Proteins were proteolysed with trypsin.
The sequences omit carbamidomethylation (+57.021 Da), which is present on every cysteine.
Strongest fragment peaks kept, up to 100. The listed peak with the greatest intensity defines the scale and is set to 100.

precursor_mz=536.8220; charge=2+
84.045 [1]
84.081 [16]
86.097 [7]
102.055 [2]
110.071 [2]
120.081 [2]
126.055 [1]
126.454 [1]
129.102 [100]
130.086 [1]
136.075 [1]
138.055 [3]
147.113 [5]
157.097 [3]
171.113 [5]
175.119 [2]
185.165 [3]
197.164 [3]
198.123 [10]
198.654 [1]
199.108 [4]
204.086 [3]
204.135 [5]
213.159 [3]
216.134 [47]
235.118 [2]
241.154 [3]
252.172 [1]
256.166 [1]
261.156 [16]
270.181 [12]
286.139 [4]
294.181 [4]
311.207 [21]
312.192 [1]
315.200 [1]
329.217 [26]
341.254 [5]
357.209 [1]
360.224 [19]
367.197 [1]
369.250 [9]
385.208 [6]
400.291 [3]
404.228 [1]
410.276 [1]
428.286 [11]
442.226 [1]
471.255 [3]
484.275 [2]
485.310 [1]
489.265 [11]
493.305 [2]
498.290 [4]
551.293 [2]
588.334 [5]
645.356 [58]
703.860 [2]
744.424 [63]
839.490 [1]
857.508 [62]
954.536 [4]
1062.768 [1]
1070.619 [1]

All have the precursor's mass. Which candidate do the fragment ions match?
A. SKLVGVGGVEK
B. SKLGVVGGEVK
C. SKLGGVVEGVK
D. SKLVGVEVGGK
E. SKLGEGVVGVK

D - SKLVGVEVGGK. Matched b and y ions: 11 for A, 9 for B, 6 for C, 15 for D and 6 for E.

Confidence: firm, 99%
Fragment ions:
- imm. E-H2O, 84.045
- imm. K-NH3, 84.081
- imm. L/I, 86.097
- imm. E, 102.055
- y1-H2O+, 129.102
- y1-NH3+, 130.086
- y1+, 147.113
- internal VG, 157.097
- internal LV-CO, 185.165
- b2-H2O+, 198.123
- b2-NH3+, 199.108
- y2+, 204.135
- internal LV, 213.159
- b2+, 216.134
- internal VGV, 256.166
- y3+, 261.156
- internal LVG, 270.181
- internal GVE, 286.139
- b3-H2O+, 311.207
- b3-NH3+, 312.192
- b3+, 329.217
- internal KLV, 341.254
- b7++, 357.209
- y4+, 360.224
- internal LVGV, 369.250
- internal VGVE, 385.208
- a4+, 400.291
- b4-H2O+, 410.276
- b4+, 428.286
- y5-H2O+, 471.255
- b5+, 485.310
- y5+, 489.265
- y10++, 493.305
- y6+, 588.334
- y7+, 645.356
- y8+, 744.424
- y9-H2O+, 839.490
- y9+, 857.508